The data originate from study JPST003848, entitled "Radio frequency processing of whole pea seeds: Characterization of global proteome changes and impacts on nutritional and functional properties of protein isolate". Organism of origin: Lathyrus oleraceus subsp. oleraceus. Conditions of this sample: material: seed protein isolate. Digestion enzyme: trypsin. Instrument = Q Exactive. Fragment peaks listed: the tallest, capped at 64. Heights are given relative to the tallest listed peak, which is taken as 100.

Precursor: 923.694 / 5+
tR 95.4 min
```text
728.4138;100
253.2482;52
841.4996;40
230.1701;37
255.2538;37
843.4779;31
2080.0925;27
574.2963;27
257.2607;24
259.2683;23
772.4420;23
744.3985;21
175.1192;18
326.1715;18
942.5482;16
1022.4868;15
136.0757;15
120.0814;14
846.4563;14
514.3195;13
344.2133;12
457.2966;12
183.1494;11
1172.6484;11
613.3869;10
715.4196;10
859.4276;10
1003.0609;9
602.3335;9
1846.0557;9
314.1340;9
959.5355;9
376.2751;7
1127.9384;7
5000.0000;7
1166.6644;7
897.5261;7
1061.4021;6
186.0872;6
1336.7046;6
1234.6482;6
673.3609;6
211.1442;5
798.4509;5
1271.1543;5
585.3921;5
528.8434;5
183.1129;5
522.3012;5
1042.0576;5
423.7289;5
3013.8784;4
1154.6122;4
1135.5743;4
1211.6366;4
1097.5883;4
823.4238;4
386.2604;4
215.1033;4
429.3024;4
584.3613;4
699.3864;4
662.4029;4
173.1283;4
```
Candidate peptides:
1. [+229.1629]-NLGVDLPIDYTK[+229.1629]ENFEDLPEK[+229.1629]FDVIYDAVGQVDR | 99%
Matched intensity: 56% | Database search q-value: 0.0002 | Organism: Pisum sativum | Neutral mass: 4613.434 Da
What each peak is: 175.1192 is y1, 574.2963 is y5, 673.3609 is y6, 744.3985 is y7, 859.4276 is y8, 1022.4868 is y9, 1135.5743 is y10, 1234.6482 is y11, 2080.0925 is y16, 1154.6122 is y18^2, 344.2133 is b1, 457.2966 is b2, 514.3195 is b3, 613.3869 is b4, 728.4138 is b5, 841.4996 is b6, 1166.6644 is b9, 1211.6366 is b17^2, 429.3024 is a2, 585.3921 is a4, 183.1494 is int. LP-CO, 186.0872 is int. GQ, 211.1442 is int. LP, 215.1033 is int. VD, 326.1715 is int. DLP, 584.3613 is int. PEK[+229.1629], 846.4563 is int. PEK[+229.1629]FD, 120.0814 is imm(F), 136.0757 is imm(Y), 230.1701 is tag ion